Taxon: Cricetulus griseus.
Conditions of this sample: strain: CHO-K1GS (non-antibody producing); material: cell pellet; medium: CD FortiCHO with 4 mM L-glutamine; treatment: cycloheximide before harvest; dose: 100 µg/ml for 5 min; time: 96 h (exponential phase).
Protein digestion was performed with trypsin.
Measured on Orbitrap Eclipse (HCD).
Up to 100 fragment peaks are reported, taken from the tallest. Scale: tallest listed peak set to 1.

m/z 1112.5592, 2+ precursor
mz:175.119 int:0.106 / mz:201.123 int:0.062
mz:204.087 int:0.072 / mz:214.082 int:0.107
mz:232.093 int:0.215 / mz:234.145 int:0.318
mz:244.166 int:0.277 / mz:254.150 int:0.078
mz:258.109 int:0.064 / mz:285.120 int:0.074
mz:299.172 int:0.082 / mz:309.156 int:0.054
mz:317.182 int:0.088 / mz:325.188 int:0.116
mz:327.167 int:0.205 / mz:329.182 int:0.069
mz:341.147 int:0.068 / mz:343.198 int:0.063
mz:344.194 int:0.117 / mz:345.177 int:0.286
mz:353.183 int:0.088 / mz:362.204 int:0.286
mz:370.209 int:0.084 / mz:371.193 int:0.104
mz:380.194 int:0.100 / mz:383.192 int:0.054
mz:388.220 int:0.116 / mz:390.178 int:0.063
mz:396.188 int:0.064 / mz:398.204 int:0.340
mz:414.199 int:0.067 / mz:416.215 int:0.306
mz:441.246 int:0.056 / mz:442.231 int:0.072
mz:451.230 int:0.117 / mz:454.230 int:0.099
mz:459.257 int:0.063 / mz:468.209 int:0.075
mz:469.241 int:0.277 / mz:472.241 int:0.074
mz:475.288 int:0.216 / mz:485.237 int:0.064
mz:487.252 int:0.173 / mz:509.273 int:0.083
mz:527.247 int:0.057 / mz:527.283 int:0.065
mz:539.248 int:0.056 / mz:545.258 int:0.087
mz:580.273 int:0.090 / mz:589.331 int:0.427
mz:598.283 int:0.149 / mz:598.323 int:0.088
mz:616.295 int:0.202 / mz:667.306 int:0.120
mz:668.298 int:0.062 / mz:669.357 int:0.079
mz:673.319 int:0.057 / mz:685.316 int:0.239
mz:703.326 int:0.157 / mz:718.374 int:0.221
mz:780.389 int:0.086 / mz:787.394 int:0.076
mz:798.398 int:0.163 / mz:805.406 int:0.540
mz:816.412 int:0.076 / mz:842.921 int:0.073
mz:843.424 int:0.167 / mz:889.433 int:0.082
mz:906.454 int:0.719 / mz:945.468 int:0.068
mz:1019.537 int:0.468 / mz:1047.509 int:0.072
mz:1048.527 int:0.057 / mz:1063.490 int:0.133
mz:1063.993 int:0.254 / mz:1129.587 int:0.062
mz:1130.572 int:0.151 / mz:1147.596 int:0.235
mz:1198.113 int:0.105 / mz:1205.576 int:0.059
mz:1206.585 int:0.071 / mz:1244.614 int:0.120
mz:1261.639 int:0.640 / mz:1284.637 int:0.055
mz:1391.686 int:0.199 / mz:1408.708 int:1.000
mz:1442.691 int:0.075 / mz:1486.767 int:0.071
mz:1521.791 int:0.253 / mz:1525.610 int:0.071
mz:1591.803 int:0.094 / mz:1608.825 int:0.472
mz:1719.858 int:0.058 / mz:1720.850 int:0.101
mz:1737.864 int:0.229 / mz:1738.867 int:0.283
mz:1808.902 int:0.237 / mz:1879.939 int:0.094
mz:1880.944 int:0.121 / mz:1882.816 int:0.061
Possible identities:
- SGSLAAESIFNQLTSENLQSK, almost certain, 99%
Modifications: none; Molecular formula: C94H154N26O36; Monoisotopic mass: 2223.1019 Da; Error: +0.9 ppm; Share of listed intensity explained: 74%; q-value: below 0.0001; Residues whose order the peaks leave open: S1-S3, S20-K21
Fragment annotation: 234.145 y2+; 362.204 y3+; 475.288 y4+; 589.331 y5+; 718.374 y6+; 805.406 y7+; 906.454 y8+; 1019.537 y9+; 1147.596 y10+; 1261.639 y11+; 1408.708 y12+; 1521.791 y13+; 1608.825 y14+; 1737.864 y15+; 1808.902 y16+; 1879.939 y17+; 232.093 b3+; 345.177 b4+; 416.215 b5+; 487.252 b6+; 616.295 b7+; 703.326 b8+; 816.412 b9+; 1205.576 b12+; 344.194 y3-H2O+; 787.394 y7-H2O+; 889.433 y8-NH3+; 1129.587 y10-H2O+; 1130.572 y10-NH3+; 1244.614 y11-NH3+; 1391.686 y12-NH3+; 1591.803 y14-NH3+; 1719.858 y15-H2O+; 1720.850 y15-NH3+; 214.082 b3-H2O+; 327.167 b4-H2O+; 398.204 b5-H2O+; 469.241 b6-H2O+; 598.283 b7-H2O+; 685.316 b8-H2O+; 798.398 b9-H2O+; 945.468 b10-H2O+; 317.182 a4+; 388.220 a5+; 459.257 a6+; 201.123 int(SL); 325.188 int(QLT-H2O); 329.182 int(LQS); 343.198 int(QLT); 390.178 int(FNQ); 485.237 int(ENLQ); 1206.585 b12+ iso1; 1738.867 y15+ iso1; 1880.944 y17+ iso1